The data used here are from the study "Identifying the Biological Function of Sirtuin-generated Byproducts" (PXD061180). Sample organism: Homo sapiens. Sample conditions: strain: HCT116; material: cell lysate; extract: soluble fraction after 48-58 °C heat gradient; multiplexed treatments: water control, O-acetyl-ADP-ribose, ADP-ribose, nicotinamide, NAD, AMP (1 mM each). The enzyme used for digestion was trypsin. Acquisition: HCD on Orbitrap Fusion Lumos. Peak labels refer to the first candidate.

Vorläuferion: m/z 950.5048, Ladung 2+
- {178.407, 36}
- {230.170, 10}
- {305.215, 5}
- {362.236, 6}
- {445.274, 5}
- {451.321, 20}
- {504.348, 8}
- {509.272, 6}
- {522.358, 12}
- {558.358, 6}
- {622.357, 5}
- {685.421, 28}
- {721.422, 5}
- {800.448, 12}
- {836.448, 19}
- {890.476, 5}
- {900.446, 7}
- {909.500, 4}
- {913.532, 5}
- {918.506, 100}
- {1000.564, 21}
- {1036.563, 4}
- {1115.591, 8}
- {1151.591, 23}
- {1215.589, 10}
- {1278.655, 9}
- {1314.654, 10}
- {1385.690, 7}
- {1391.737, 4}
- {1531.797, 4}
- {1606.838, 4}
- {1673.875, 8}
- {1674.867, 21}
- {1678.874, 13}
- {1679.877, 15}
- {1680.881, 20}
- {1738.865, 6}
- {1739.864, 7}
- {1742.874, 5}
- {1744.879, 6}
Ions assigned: y1 451.321, y2 522.358, y3 685.421, y4 800.448, y5 913.532, y6 1000.564, y7 1115.591, y8 1278.655, y9 1391.737, b1 362.236, b2 509.272, b3 622.357, b5 900.446, b8 1215.589, y2-H2O 504.348, b2-CH4SO 445.274, b3-CH4SO 558.358, b4-CH4SO 721.422, b5-CH4SO 836.448, b7-CH4SO 1036.563, b8-CH4SO 1151.591, b9-CH4SO 1314.654, b10-CH4SO 1385.690, p-CH4SO(2+) 918.506, tag ion 305.215
Proposed sequence: [TMTpro]-GM[Oxidation]IYDSLDYAK[TMTpro], probability 0.99
Modified residues: a TMTpro tag on the N-terminus, oxidation on M2 and a TMTpro tag on K11; Elemental formula: C73[13C]14H136N14[15N]4O26S; Calculated mass: 1898.9945 Da; Matched intensity: 68%; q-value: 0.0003; Organism: Homo sapiens; Measured neutral mass: 1898.995 Da; Specificity: one end was not made by the enzyme; Residues the ladder does not order: none